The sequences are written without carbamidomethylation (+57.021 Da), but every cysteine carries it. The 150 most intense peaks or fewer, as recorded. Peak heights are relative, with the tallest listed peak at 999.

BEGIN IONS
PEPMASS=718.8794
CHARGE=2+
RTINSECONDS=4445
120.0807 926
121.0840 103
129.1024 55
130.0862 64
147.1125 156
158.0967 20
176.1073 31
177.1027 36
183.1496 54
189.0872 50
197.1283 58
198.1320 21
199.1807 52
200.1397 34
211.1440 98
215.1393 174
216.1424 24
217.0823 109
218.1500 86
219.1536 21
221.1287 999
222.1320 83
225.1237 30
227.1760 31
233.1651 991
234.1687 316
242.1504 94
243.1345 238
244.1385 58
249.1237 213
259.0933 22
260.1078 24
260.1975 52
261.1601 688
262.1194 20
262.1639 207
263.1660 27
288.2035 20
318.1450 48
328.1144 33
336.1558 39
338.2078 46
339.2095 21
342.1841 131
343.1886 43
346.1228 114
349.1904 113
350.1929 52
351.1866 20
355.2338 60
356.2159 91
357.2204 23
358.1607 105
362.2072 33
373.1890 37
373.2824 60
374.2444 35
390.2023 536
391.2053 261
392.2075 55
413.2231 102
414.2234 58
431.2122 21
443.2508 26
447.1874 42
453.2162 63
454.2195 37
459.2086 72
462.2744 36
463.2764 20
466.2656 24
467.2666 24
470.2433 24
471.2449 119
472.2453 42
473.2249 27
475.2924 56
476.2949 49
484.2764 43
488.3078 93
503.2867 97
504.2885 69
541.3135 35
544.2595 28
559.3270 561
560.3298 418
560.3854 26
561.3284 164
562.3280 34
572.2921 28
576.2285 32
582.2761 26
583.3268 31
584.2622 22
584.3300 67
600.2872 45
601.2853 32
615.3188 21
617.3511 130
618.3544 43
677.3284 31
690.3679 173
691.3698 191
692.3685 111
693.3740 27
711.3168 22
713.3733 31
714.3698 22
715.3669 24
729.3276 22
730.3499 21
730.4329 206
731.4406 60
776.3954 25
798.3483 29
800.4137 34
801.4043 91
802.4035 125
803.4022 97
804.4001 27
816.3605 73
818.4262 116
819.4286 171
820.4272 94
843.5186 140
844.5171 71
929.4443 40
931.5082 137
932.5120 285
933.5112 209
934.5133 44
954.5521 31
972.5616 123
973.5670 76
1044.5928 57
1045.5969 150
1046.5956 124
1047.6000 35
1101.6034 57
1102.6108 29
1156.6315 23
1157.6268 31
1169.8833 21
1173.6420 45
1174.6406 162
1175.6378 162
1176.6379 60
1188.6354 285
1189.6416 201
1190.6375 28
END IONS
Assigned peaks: 120.0807 -> immonium F, 121.0840 -> immonium F isotope, 129.1024 -> y1-H2O, 130.0862 -> y1-NH3, 147.1125 -> y1, 221.1287 -> a2, 222.1320 -> a2 isotope, 249.1237 -> b2, 260.1975 -> y2, 318.1450 -> b3-H2O, 328.1144 -> internal-SEE-H2O, 336.1558 -> b3, 338.2078 -> internal-EII-H2O, 339.2095 -> internal-EII-H2O isotope, 346.1228 -> internal-SEE, 356.2159 -> internal-EII, 357.2204 -> internal-EII isotope, 358.1607 -> internal-IED, 373.2824 -> y3, 447.1874 -> b4-H2O, 459.2086 -> internal-SEEI, 471.2449 -> internal-IIED, 472.2453 -> internal-IIED isotope, 488.3078 -> y4, 576.2285 -> b5-H2O, 617.3511 -> y5, 618.3544 -> y5 isotope, 730.4329 -> y6, 731.4406 -> y6 isotope, 802.4035 -> b7-H2O, 803.4022 -> b7-H2O isotope, 804.4001 -> b7-H2O 2nd isotope, 843.5186 -> y7, 844.5171 -> y7 isotope, 954.5521 -> y8-H2O, 972.5616 -> y8, 973.5670 -> y8 isotope, 1101.6034 -> y9, 1102.6108 -> y9 isotope, 1188.6354 -> y10, 1189.6416 -> y10 isotope, 1190.6375 -> y10 2nd isotope
Peptide: TFSEEIIEDLIK
Confidence: high
Molecular formula: C65H105N13O23 | Monoisotopic mass: 1435.7446 Da | Error: -0.3 ppm | Intensity explained: 34% | Cleavages seen: 10 of 11 | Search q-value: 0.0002 | Neutral mass: 1435.744 Da | Stretches of unproven order: T1-F2

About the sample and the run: Proteins were digested with trypsin. Tandem mass spectra were obtained on Orbitrap Exploris 480 by means of HCD fragmentation.